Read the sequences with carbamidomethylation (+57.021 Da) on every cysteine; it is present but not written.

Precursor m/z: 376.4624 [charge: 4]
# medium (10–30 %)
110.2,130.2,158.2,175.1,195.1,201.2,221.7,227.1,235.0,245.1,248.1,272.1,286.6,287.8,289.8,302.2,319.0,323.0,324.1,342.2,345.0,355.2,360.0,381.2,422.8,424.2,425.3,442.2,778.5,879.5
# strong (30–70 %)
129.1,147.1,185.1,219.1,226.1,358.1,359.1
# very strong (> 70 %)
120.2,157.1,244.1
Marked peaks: y(1) +K at 147.1 | y(2) +P at 244.1 | y(3) +T at 345.0 | y(4) +P at 442.2 | y(4)^2 at 221.7 | b(2) +AL at 185.1 | y(1)-H2O at 129.1 | y(2)-H2O at 226.1 | y(4)-H2O at 424.2 | a(2) at 157.1 | imm H at 110.2 | imm F at 120.2
Shortlist:
- ALVFGHWLHPTPK (confident)
Modified residues: none; Elemental formula: C74H107N19O15; Monoisotopic mass: 1501.8194 Da; Error: +0.7 ppm; Backbone bonds with an ion: 5 of 12; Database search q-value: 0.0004; Stretches of unproven order: A1-L2, V3-H9

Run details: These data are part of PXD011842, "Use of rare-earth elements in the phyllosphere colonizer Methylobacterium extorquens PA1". Sample source (organism): Methylorubrum extorquens PA1. Sample conditions: strain: PA1; material: bacterial cells. Proteins were cut into peptides with trypsin. Instrument: Orbitrap Fusion (fragmentation by HCD). The fragment scans are low resolution (about ±0.5 m/z).